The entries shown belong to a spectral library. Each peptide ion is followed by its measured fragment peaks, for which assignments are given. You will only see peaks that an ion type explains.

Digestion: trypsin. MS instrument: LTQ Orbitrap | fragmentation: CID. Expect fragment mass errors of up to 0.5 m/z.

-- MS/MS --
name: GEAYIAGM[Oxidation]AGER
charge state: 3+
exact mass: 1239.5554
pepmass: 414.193
Peak m/z	intensity	ion
175.14	80	y1
187.05	113	b2
258.15	33	b3
318.70	224	y6++
354.28	999	y7++
396.27	287	b8-H2O++
401.93	137	y8-H2O++
405.24	384	b8++
421.14	88	b4
432.26	243	y4
440.71	98	b9++
492.37	73	y9++
527.82	362	y10++
534.23	379	b5
605.27	129	b6
636.37	293	y6
707.40	75	y7
Probability correct: 99%

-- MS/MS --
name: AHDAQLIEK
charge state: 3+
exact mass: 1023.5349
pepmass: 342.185
Peak m/z	intensity	ion
129.11	22	y1-H2O
147.12	33	y1
195.22	169	y3++
251.78	233	y4++
253.36	88	b5-H2O++
258.21	80	y2-H2O
262.19	918	b5++
276.21	271	y2
296.23	290	a3
309.71	43	b6-H2O++
318.74	912	b6++
324.16	47	b3
375.30	217	b7++
389.30	999	y3
390.38	72	y3 iso1
395.20	76	b4
439.73	31	b8++
502.39	682	y4
503.48	67	y4 iso1
523.29	323	b5
524.26	23	b5 iso1
636.40	132	b6
637.43	24	b6 iso1
Probability correct: 99%

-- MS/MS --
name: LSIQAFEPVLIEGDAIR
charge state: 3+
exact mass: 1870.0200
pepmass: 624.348
Peak m/z	intensity	ion
288.24	61	y2
359.26	21	y3
387.36	88	y7++
474.41	74	y4
531.41	579	y5
532.46	163	y5 iso1
542.20	85	y10++
606.70	999	b11++ or y11++
660.43	701	y6 or b6
699.88	110	b13++
715.72	22	y13++
773.59	141	y7
774.59	60	y7 iso1
789.40	53	b7
792.78	163	b15++
849.34	334	b16++
985.59	108	y9 or b9
1098.57	88	b10
Probability correct: 99%

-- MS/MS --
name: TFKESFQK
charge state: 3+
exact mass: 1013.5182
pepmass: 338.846
Peak m/z	intensity	ion
221.15	167	a2
231.11	24	b2-H2O
249.08	72	b2
253.76	37	b4++
258.18	36	y2-NH3
275.25	32	y2
288.25	22	b5-H2O++
297.29	26	b5++
332.99	348	parent-H2O+++
375.08	110	y6-H2O++ or y6-NH3++
383.96	691	y6++
422.30	51	y3
423.40	12	y3 iso1
448.58	93	y7-H2O++
457.51	999	y7++
509.29	31	y4
638.40	38	y5
639.47	11	y5 iso1
Probability correct: 99%